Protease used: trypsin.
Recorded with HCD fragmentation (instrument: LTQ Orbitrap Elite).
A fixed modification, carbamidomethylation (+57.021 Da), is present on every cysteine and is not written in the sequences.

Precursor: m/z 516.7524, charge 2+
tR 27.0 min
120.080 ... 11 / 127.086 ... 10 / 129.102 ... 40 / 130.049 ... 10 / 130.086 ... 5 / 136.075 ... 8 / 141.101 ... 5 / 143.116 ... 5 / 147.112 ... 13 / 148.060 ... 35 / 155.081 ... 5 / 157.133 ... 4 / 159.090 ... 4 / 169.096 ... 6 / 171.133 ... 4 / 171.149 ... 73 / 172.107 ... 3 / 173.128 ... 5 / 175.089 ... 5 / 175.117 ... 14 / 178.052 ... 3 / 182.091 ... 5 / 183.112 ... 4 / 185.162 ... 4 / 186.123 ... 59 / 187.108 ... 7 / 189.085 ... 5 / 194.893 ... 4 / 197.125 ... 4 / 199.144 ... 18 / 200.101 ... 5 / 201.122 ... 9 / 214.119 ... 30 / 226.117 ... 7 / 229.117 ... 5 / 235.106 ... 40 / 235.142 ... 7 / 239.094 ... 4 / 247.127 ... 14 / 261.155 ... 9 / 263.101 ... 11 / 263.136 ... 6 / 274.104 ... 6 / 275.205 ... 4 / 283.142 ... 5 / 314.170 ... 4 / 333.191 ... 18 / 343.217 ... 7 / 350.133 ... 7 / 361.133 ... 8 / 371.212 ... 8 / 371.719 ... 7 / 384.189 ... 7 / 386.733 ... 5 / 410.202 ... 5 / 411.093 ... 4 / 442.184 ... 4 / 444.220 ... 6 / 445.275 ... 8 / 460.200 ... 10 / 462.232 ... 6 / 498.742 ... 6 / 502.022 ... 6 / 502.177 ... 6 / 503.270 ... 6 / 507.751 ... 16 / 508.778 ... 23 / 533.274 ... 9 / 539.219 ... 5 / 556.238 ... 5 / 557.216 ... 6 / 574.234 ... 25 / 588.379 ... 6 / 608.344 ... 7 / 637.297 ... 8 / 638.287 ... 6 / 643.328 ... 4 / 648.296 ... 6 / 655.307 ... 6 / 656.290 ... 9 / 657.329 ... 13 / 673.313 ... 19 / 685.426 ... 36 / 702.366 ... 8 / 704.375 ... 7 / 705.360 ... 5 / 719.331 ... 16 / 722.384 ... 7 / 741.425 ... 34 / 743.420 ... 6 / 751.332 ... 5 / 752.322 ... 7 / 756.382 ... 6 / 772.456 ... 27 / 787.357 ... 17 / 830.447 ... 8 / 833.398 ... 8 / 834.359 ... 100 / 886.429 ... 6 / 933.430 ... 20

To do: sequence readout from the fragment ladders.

The neutral mass is 1031.490 Da for the 2+ precursor at m/z 516.7524.

Take water plus a proton (19.018) as the start and read the y series from the C-terminus:
y1 147.112: +128.094 = K
y2 333.191: +186.079 = W
y3 462.232: +129.041 = E
y4 533.274: +71.042 = A
y5 648.296: +115.022 = D
y6 719.331: +71.035 = A
y7 834.359: +115.028 = D
y8 933.430: +99.071 = V
Step from the final y ion to the whole peptide (MH+): 99.07 = V

We read the b series from the N-terminus, starting from a proton (1.007):
b2 199.144: +198.137 = a mass that would fit V + V
b3 314.170: +115.026 = D

With a calculated mass of 1031.492 Da, VVDADAEWK is the matched peptide.

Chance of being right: 99%
Peak identities: 147.112 (y1) | 333.191 (y2) | 462.232 (y3) | 533.274 (y4) | 648.296 (y5) | 719.331 (y6) | 834.359 (y7) | 933.430 (y8) | 199.144 (b2) | 314.170 (b3) | 129.102 (y1-18) | 130.086 (y1-17) | 444.220 (y3-18) | 171.149 (a2) | 507.751 (parent-18^2) | 159.090 (immonium W)